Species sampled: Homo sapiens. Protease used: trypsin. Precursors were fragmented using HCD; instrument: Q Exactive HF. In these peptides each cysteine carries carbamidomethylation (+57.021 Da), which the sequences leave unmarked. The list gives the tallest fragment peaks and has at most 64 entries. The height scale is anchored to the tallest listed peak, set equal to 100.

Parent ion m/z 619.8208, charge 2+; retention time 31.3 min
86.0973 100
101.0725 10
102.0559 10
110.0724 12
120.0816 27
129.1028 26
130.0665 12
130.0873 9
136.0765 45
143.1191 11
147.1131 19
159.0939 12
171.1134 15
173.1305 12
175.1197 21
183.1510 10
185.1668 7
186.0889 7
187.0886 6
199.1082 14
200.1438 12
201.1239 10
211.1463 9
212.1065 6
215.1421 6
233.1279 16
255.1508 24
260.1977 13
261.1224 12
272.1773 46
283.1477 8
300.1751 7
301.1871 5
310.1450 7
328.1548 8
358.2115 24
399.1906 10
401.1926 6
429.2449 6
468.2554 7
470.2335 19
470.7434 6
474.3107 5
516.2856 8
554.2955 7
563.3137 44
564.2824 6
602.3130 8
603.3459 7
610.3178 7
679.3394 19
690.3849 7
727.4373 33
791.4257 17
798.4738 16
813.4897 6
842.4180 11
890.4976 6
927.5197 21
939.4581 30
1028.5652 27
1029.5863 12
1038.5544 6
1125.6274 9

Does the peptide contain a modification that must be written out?
Negative.

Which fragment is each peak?
m/z 147.11: y1 +K
m/z 358.21: y3 +PN
m/z 429.24: y4 +A
m/z 516.29: y5 +S
m/z 679.34: y6 +Y
m/z 842.42: y7 +Y
m/z 939.46: y8 +P
m/z 470.23: y8^2
m/z 300.18: b2 +WL
m/z 129.10: y1-H2O
m/z 130.09: y1-NH3
m/z 272.18: a2
m/z 86.10: Imm-L/I
m/z 136.08: Imm-Y
m/z 159.09: Imm-W

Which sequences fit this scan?
WLPYYSAPNK - 99%

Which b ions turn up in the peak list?
b2.